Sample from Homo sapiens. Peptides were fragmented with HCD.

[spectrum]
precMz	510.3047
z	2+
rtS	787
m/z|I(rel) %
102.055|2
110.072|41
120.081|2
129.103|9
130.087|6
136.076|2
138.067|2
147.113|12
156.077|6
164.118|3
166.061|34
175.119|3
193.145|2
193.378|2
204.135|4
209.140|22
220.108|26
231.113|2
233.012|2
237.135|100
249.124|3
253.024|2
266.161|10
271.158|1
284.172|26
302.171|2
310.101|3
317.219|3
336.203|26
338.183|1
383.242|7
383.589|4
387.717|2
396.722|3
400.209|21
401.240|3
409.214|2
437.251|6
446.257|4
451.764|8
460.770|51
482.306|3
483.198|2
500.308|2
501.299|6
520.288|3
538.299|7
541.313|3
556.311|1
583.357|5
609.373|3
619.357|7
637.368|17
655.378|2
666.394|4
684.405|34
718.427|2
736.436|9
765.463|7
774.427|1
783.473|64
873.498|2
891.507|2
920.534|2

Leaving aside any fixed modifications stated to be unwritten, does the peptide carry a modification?
No, there is none to report.

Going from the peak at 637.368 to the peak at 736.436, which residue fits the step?
gap=99.068; residue=valine (V); residue mass=99.068

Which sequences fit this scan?
  VHVTTVVHK (0.99)

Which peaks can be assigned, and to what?
* 110.07 = immonium H
* 129.10 = y1-H2O+
* 130.09 = y1-NH3+
* 147.11 = y1+
* 209.14 = a2+
* 237.14 = b2+
* 266.16 = y2-H2O+
* 284.17 = y2+
* 302.17 = internal VTT
* 336.20 = b3+
* 338.18 = internal HVT
* 383.24 = y3+
* 401.24 = internal VTTV
* 437.25 = b4+
* 451.76 = y8-H2O++
* 460.77 = y8++
* 482.31 = y4+
* 501.30 = prec-H2O++
* 520.29 = b5-H2O+
* 538.30 = b5+
* 583.36 = y5+
* 609.37 = a6+
* 619.36 = b6-H2O+
* 637.37 = b6+
* 666.39 = y6-H2O+
* 684.41 = y6+
* 718.43 = b7-H2O+
* 736.44 = b7+
* 765.46 = y7-H2O+
* 783.47 = y7+
* 873.50 = b8+
* 920.53 = y8+